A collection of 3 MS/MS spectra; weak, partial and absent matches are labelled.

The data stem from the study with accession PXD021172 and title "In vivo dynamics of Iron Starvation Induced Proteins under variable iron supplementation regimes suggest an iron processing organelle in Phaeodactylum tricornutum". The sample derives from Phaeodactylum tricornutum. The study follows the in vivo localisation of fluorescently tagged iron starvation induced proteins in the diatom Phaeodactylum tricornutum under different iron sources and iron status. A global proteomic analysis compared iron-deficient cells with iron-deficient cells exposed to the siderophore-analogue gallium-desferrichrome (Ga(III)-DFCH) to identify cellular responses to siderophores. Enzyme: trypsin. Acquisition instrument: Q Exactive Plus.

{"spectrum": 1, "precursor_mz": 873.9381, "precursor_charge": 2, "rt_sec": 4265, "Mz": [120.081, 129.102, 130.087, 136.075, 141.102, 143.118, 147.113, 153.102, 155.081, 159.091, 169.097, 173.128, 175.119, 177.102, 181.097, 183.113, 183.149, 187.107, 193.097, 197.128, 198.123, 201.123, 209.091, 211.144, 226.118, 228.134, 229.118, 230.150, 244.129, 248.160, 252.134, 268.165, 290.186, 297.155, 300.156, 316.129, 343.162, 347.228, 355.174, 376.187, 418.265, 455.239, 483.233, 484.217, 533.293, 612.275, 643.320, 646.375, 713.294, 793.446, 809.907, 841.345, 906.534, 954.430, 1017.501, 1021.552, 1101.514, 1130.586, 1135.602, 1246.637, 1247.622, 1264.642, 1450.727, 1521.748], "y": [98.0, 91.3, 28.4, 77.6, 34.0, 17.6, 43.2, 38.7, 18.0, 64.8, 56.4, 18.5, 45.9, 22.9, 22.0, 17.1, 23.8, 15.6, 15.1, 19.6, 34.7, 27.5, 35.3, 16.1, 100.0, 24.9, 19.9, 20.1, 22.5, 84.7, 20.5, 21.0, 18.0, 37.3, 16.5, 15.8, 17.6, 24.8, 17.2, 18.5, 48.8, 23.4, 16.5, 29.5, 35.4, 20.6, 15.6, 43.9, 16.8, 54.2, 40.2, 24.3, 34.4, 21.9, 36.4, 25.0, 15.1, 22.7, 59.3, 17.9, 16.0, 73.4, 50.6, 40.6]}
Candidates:
- [+57.0215]-APAWENDLFLDAVTK: 0.80
Precursor neutral mass: 1745.862 Da
Labelled peaks:
| m/z | ion |
|---|---|
| 147.113 | y(1) |
| 248.160 | y(2) |
| 347.228 | y(3) |
| 418.265 | y(4) |
| 533.293 | y(5) |
| 646.375 | y(6) |
| 793.446 | y(7) |
| 906.534 | y(8) |
| 1021.552 | y(9) |
| 1135.602 | y(10) |
| 1264.642 | y(11) |
| 1450.727 | y(12) |
| 1521.748 | y(13) |
| 809.907 | y(14)²⁺ |
| 226.118 | b(2) |
| 297.155 | b(3) |
| 483.233 | b(4) |
| 612.275 | b(5) |
| 841.345 | b(7) |
| 954.430 | b(8) |
| 129.102 | y(1)-H2O |
| 130.087 | y(1)-NH3 |
| 230.150 | y(2)-H2O |
| 1246.637 | y(11)-H2O |
| 1247.622 | y(11)-NH3 |
| 198.123 | a(2) |
| 455.239 | a(4) |
| 141.102 | int(PA-CO) |
| 169.097 | int(PA) |
| 173.128 | int(VT-CO) |
| 183.113 | int(VT-H2O) |
| 201.123 | int(VT) |
| 229.118 | int(DL) |
| 300.156 | int(LDA) |
| 316.129 | int(WE) |
| 343.162 | int(NDL) |
| 355.174 | int(PAW) |
| 376.187 | int(DLF) |
| 484.217 | int(PAWE) |
| 120.081 | Imm-F |
| 159.091 | Imm-W |

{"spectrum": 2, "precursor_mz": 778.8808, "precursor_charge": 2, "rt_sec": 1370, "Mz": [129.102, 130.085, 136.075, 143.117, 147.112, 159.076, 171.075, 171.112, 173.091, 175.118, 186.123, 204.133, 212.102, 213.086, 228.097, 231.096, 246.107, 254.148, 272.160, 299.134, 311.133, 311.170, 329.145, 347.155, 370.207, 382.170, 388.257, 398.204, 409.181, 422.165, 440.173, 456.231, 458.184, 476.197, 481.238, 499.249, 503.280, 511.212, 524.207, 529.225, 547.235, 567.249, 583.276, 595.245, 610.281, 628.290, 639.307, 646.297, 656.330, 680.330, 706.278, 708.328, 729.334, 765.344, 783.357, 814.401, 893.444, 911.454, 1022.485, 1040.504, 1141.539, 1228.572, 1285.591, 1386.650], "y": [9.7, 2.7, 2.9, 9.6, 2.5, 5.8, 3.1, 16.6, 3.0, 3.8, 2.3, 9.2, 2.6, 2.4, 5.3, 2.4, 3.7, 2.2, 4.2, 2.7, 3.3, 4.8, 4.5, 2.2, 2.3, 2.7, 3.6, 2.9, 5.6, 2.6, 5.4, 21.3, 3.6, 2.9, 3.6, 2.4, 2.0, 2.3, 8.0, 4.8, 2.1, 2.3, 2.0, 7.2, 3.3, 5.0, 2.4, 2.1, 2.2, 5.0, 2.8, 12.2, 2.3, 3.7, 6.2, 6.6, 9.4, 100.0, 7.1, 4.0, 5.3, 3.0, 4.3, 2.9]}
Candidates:
- VATGSTEPGTH[+15.9949]DALGK: 0.90
Monoisotopic mass: 1555.7478 Da; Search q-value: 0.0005; Protein match: Clathrin heavy chain (CHC, B7G4Y3); Location: 853-868; Species: Phaeodactylum tricornutum; Precursor neutral mass: 1555.747 Da; Order taken from the database: G9-T10, A13-L14
Labelled peaks:
| m/z | ion |
|---|---|
| 147.112 | y(1) |
| 204.133 | y(2) |
| 388.257 | y(4) |
| 503.280 | y(5) |
| 656.330 | y(6) |
| 814.401 | y(8) |
| 911.454 | y(9) |
| 456.231 | y(9)²⁺ |
| 1040.504 | y(10) |
| 1141.539 | y(11) |
| 1228.572 | y(12) |
| 1285.591 | y(13) |
| 1386.650 | y(14) |
| 729.334 | y(15)²⁺ |
| 171.112 | b(2) |
| 272.160 | b(3) |
| 646.297 | b(7) |
| 129.102 | y(1)-H2O |
| 130.085 | y(1)-NH3 |
| 186.123 | y(2)-H2O |
| 639.307 | y(6)-NH3 |
| 893.444 | y(9)-H2O |
| 1022.485 | y(10)-H2O |
| 254.148 | b(3)-H2O |
| 311.170 | b(4)-H2O |
| 398.204 | b(5)-H2O |
| 499.249 | b(6)-H2O |
| 628.290 | b(7)-H2O |
| 143.117 | a(2) |
| 159.076 | int(TG) |
| 173.091 | int(AT) |
| 213.086 | int(TE-H2O) |
| 228.097 | int(TGS-H2O) |
| 231.096 | int(TE) |
| 246.107 | int(TGS) |
| 347.155 | int(TGST) |
| 409.181 | int(PGTH[+15.9949]) |
| 524.207 | int(PGTH[+15.9949]D) |
| 595.245 | int(PGTH[+15.9949]DA) |

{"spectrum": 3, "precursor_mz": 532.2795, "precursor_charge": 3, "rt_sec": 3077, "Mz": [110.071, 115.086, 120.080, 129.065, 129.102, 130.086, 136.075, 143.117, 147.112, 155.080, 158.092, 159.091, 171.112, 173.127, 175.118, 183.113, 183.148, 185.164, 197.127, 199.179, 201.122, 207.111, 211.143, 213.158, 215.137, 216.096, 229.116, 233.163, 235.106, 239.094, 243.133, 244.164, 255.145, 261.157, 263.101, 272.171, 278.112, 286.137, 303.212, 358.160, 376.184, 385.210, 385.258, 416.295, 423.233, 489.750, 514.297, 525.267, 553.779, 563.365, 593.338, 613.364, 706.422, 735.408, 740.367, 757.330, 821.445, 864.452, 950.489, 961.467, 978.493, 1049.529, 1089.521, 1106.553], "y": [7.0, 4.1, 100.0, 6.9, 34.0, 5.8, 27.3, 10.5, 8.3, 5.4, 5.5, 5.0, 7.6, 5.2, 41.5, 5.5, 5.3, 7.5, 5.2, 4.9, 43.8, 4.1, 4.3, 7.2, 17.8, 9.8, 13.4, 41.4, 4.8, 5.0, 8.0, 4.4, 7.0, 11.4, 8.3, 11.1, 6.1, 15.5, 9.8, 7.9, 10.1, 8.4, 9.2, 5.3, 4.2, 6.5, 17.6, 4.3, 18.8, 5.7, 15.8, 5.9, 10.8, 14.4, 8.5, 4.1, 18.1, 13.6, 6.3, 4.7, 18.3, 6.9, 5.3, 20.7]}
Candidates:
- LFDLGANED[+57.0215]FIKR: 0.90
Monoisotopic mass: 1593.8151 Da; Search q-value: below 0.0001; Protein match: Clathrin heavy chain (CHC, B7G4Y3); Location: 806-818; Species: Phaeodactylum tricornutum; Precursor neutral mass: 1593.817 Da; Order taken from the database: L1-F2
Labelled peaks:
| m/z | ion |
|---|---|
| 175.118 | y(1) |
| 303.212 | y(2) |
| 416.295 | y(3) |
| 563.365 | y(4) |
| 735.408 | y(5) |
| 864.452 | y(6) |
| 978.493 | y(7) |
| 489.750 | y(7)²⁺ |
| 1049.529 | y(8) |
| 525.267 | y(8)²⁺ |
| 1106.553 | y(9) |
| 553.779 | y(9)²⁺ |
| 261.157 | b(2) |
| 376.184 | b(3) |
| 158.092 | y(1)-NH3 |
| 961.467 | y(7)-NH3 |
| 1089.521 | y(9)-NH3 |
| 233.163 | a(2) |
| 129.065 | int(GA) |
| 143.117 | int(LG-CO) |
| 171.112 | int(LG) |
| 201.122 | int(DL-CO) |
| 229.116 | int(DL) |
| 235.106 | int(FD-CO) |
| 263.101 | int(FD) |
| 286.137 | int(DLG) |
| 120.080 | Imm-F |